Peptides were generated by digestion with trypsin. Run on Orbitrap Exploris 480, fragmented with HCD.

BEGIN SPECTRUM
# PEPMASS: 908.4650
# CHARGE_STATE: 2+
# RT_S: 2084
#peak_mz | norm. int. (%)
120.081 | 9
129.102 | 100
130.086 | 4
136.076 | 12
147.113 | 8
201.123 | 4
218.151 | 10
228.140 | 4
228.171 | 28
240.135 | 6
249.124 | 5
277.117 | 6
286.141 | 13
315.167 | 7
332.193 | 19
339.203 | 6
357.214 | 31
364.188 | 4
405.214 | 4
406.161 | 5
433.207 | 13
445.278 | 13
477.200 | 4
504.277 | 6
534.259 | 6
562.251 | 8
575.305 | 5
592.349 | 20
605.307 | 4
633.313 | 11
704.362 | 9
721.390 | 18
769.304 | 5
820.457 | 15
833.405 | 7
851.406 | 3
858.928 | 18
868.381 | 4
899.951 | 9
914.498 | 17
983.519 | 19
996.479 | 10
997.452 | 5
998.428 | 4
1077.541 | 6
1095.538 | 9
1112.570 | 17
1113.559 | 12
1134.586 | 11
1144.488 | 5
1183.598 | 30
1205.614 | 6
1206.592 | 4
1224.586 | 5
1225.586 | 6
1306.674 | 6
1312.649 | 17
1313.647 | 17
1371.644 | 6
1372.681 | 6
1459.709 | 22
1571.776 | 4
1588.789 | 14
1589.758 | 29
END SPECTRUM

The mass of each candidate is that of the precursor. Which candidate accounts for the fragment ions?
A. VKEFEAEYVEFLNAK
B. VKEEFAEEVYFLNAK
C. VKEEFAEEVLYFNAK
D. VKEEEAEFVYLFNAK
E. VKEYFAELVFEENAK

VKEFEAEYVEFLNAK, labeled A. Per candidate, the matched b and y ions number 22 for A, 17 for B, 13 for C, 9 for D and 7 for E.

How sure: firm
Peak assignments: y1-H2O at 129.102, b3 at 357.214, y10 at 1183.598, b2 at 228.171, y12 at 1459.709, y5 at 592.349, y3 at 332.193, y8 at 983.519, y14 2+ at 858.928, y6 at 721.390, y11 isotope at 1313.647, y9 at 1112.570, y11 at 1312.649, y7 at 820.457, y4 at 445.278, imm Y at 136.076, y2 at 218.151, b8 at 996.479, b9 at 1095.538, precursor-NH3 2+ at 899.951, b6 at 704.362, imm F at 120.081, y1 at 147.113, b7 at 833.405, y3-NH3 at 315.167, int. EF at 277.117, b9-H2O at 1077.541, b3-H2O at 339.203, b4 at 504.277, int. KEFE at 534.259, b10 isotope at 1225.586, b11 at 1371.644, b10 at 1224.586, int. EF-CO at 249.124, int. EFE at 406.161, y2-NH3 at 201.123, y1-NH3 at 130.086, int. KEF at 405.214, int. EFEA at 477.200